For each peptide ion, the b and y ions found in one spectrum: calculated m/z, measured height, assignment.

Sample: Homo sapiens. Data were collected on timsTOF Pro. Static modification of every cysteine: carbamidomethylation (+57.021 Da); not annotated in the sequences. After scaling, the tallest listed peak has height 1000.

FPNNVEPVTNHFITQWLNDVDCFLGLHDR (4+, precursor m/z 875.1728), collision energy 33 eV
1017.493;727 "y8"
994.968;314 "y16++"
755.378;926 "b13++"
710.394;1000 "y6"
625.302;983 "b11++"
597.310;818 "y5"
540.289;554 "y4"

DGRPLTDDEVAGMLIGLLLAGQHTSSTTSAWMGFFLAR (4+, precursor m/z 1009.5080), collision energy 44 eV
1226.565;908 "b12"
1185.587;258 "y10"
1169.543;508 "b11"
1028.489;508 "y19++"
1027.518;583 "y8"
933.985;1000 "b18++"
877.443;842 "b17++"
841.439;767 "y7"
820.901;567 "b16++"
735.848;583 "b14++"
710.398;667 "y6"
679.306;642 "b13++"
653.377;375 "y5"
613.786;500 "b12++"
435.701;600 "b8++"
359.240;700 "y3"

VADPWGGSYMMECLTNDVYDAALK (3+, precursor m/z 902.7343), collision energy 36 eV
1109.547;861 "y10"
1008.500;104 "y9"
894.457;452 "y8"
821.876;217 "y14++"
779.430;617 "y7"
770.347;174 "b8"
680.361;1000 "y6"
626.293;661 "b6"
569.272;374 "b5"

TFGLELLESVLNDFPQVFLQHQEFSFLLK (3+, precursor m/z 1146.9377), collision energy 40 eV
1431.737;683 "b13"
1333.187;732 "y22++"
1268.665;577 "y21++"
1202.667;325 "b11"
1175.615;1000 "y19++"
1148.610;854 "y9"
1119.073;821 "y18++"
1089.583;252 "b10"
990.514;73 "b9"
931.004;756 "y15++"
903.482;593 "b8"
774.440;642 "b7"
768.914;829 "y12++"
695.380;675 "y11++"
661.356;837 "b6"
607.381;528 "y5"
548.271;463 "b5"
419.229;585 "b4"

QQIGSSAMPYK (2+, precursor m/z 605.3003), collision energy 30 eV
953.476;479 "y9"
840.392;974 "y8"
803.372;214 "b8"
783.371;367 "y7"
696.339;504 "y6"
609.307;214 "y5"
601.294;539 "b6"
538.269;897 "y4"
427.230;496 "b4"
407.229;915 "y3"
310.176;419 "y2"
257.124;1000 "b2"

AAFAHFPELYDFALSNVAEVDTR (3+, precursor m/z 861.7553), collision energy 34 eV
1409.652;173 "b12"
1321.675;266 "y12"
1262.584;84 "b11"
1174.606;136 "y11"
1154.550;84 "b21++"
1103.569;269 "y10"
990.485;28 "y9"
984.494;164 "b9"
947.462;1000 "b17++"
903.453;164 "y8"
897.928;288 "b16++"
871.410;130 "b8"
856.928;566 "y15++"
800.386;183 "y14++"
797.390;251 "b14++"
789.410;399 "y7"
740.848;418 "b13++"
705.330;356 "b12++"
690.342;563 "y6"
645.314;149 "b6"
631.796;486 "b11++"
619.305;263 "y5"
587.807;269 "y11++"
574.282;387 "b10++"
498.246;142 "b5"
490.262;152 "y4"
391.194;505 "y3"
276.167;269 "y2"

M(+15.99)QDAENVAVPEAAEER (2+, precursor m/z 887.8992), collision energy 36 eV
1184.591;143 "y11"
974.425;512 "b9"
971.479;394 "y9"
900.442;276 "y8"
875.356;182 "b8"
804.319;271 "b7"
801.374;1000 "y7"
705.251;438 "b6"
591.208;251 "b5"
575.278;335 "y5"
504.241;379 "y4"
462.165;473 "b4"
391.128;271 "b3"
304.162;591 "y2"
276.101;434 "b2"

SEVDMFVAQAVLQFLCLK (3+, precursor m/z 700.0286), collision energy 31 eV
1091.628;378 "y9"
1020.591;532 "y8"
921.523;622 "y7"
879.392;667 "b8"
808.439;1000 "y6"
808.355;604 "b7"
709.286;658 "b6"
680.380;955 "y5"
610.347;928 "y10++"
562.218;883 "b5"
533.312;387 "y4"
431.177;648 "b4"
420.228;793 "y3"

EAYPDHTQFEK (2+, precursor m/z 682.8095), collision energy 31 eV
1001.469;287 "y8"
904.416;375 "y7"
814.337;291 "b7"
789.389;283 "y6"
652.330;1000 "y5"
576.230;139 "b5"
551.282;359 "y4"
461.203;279 "b4"
423.224;333 "y3"
364.150;338 "b3"
276.155;392 "y2"

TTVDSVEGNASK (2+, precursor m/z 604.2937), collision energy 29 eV
1106.532;514 "y11"
1005.485;412 "y10"
906.416;521 "y9"
791.389;493 "y8"
732.341;655 "b7"
704.357;358 "y7"
605.289;898 "y6"
504.230;466 "b5"
476.246;1000 "y5"
419.225;291 "y4"
417.198;459 "b4"

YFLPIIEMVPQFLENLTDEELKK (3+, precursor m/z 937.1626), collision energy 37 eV
1193.632;760 "y20++"
876.487;496 "b7"
761.404;1000 "y6"
424.223;408 "b3"

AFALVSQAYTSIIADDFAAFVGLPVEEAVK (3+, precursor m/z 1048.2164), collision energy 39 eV
1551.805;136 "b15"
1436.778;55 "b14"
1365.741;151 "b13"
1329.741;97 "y13"
1277.657;175 "y24++"
1258.704;191 "y12"
1252.657;102 "b12"
1187.667;201 "y11"
1139.573;188 "b11"
1052.541;102 "b10"
1040.599;313 "y10"
951.493;389 "b9"
945.996;117 "y18++"
941.530;674 "y9"
884.509;504 "y8"
796.422;175 "y15++"
788.430;363 "b8"
771.425;1000 "y7"
738.909;305 "y14++"
717.393;373 "b7"
674.372;167 "y6"
665.374;337 "y13++"
629.856;212 "y12++"
594.337;261 "y11++"
589.334;193 "b6"
575.304;154 "y5"
520.803;321 "y10++"
502.302;606 "b5"
446.261;154 "y4"
403.234;564 "b4"
317.218;183 "y3"
290.150;619 "b3"
219.113;373 "b2"

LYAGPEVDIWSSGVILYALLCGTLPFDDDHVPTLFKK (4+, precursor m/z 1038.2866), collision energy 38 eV
1225.625;390 "y21++"
1144.567;579 "b10"
1108.575;299 "y19++"
1052.033;476 "y18++"
995.491;616 "y17++"
915.475;530 "y16++"
886.965;1000 "y15++"
779.899;537 "y13++"
733.461;542 "y6"
731.372;457 "y12++"
730.377;549 "b7"
277.155;683 "b2"